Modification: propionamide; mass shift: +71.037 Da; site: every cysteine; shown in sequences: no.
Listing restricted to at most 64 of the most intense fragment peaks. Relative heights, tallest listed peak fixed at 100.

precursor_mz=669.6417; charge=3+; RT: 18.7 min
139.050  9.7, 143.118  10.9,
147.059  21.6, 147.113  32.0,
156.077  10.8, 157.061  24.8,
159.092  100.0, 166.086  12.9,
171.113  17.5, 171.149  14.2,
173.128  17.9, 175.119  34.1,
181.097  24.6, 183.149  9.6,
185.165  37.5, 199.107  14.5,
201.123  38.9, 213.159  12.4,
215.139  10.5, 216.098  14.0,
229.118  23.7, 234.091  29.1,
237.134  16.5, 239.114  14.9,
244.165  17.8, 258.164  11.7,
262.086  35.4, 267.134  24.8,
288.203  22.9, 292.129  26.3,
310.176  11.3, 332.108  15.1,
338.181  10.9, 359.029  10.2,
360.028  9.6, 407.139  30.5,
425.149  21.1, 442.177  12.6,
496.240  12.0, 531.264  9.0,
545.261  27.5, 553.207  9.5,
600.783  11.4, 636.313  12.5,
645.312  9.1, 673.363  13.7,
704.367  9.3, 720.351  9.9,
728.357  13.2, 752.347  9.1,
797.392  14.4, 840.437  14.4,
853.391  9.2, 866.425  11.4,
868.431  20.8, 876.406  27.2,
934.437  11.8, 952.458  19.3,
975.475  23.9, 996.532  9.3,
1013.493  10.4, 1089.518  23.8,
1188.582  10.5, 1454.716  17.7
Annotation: 166.086 is y1 +F, 267.134 is y2 +T, 840.437 is y7, 996.532 is y9 +GV, 1454.716 is y13, 262.086 is b2 +CS, 425.149 is b3 +Y, 553.207 is b4 +Q, 407.139 is b3-H2O, 147.059 is a1, 234.091 is a2
Match: CSYQPTMEGVHTVHVTF (high, 90%)
Mods: only the fixed ones
Elemental formula: C88H131N23O27S2
Monoisotopic mass: 2005.9026 Da
Share of listed intensity explained: 19%
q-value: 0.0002
Measured neutral mass: 2005.903 Da
Peptide ends: one end was not made by the enzyme
Order taken from the database: C1-S2, P5-E8, G9-V10, H11-V15

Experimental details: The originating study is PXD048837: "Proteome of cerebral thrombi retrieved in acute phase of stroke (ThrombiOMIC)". The sample derives from Homo sapiens. The sample: material: cerebral thrombus; clinical group: acute ischemic stroke with large vessel occlusion; treatment: mechanical thrombectomy; extract: gel portion 130-40 kDa, in-gel tryptic digest. Digest: trypsin. Instrument: Q Exactive; fragmentation: HCD.